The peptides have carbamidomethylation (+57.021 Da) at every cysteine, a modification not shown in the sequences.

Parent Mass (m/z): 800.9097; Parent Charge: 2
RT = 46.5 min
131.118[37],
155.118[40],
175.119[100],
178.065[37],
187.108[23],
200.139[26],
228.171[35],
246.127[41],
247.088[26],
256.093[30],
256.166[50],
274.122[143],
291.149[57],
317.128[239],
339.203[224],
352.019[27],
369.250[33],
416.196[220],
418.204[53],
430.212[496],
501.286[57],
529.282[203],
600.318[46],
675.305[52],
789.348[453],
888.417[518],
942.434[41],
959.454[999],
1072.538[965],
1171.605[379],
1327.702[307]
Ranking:
  ICK(fo)VLAVNQENER, probability 90%
Chemical formula: C66H113N21O23S
Mass error: +0.6 ppm
Cleavages seen: 9 of 12
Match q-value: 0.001
From protein: Alpha-actinin-2 (Actn2, Q9JI91)
Location: 269-281
Interpreted peaks: y1 at 175.119, internal K(fo)V-CO at 228.171, a2 at 246.127, internal K(fo)V at 256.166, b2 at 274.122, internal CK(fo) at 317.128, internal K(fo)VL at 369.250, internal CK(fo)V at 416.196, y3 at 418.204, b3 at 430.212, a4 at 501.286, b4 at 529.282, y5 at 675.305, y6 at 789.348, y7 at 888.417, y8-NH3 at 942.434, y8 at 959.454, y9 at 1072.538, y10 at 1171.605, y11 at 1327.702

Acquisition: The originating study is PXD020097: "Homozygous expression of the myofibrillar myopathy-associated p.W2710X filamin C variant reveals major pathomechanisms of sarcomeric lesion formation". Biological source: Mus musculus. Protease: trypsin. Data acquired on Q Exactive.